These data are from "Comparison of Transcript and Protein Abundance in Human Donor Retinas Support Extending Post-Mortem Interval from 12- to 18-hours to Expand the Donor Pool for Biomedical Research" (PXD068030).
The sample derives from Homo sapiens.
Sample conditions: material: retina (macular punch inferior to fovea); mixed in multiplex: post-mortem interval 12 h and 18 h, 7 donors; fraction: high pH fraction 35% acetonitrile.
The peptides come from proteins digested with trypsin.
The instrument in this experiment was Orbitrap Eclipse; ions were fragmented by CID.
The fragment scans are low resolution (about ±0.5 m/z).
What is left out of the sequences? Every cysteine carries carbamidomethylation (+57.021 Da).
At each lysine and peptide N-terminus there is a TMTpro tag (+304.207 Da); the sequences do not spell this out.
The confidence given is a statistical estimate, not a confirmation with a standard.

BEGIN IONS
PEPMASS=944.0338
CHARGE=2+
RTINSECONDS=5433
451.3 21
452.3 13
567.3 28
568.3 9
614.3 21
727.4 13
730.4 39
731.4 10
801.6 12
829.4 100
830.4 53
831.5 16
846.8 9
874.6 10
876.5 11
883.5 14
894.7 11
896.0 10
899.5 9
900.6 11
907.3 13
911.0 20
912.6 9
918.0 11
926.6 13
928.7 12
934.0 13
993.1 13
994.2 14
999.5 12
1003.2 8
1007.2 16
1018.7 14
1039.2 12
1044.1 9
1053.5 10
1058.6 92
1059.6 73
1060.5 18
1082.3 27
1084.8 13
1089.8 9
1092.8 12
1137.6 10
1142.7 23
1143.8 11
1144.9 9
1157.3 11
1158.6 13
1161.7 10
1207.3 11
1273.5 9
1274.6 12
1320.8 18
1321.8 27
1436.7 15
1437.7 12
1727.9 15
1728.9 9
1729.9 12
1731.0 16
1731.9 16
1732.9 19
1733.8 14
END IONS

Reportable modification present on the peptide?
No modification to report.

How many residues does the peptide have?
Residue count: 10.

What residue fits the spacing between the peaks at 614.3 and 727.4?
The two peaks differ by 113.1; this matches leucine or isoleucine (L/I), residue mass 113.1.

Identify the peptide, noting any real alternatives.
FDYVPSFLYK
How sure: confident, 99%

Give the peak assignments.
y1+ (451.3); y2+ (614.3); y3+ (727.4); y4+ (874.6); y6+ (1058.6); y8+ (1320.8); b1+ (452.3); b2+ (567.3); b3+ (730.4); b4+ (829.4); b5+ (926.6); b8+ (1273.5); b9+ (1436.7); b2+ isotope (568.3); b3+ isotope (731.4); b4+ isotope (830.4); y6+ isotope (1059.6); b9+ isotope (1437.7)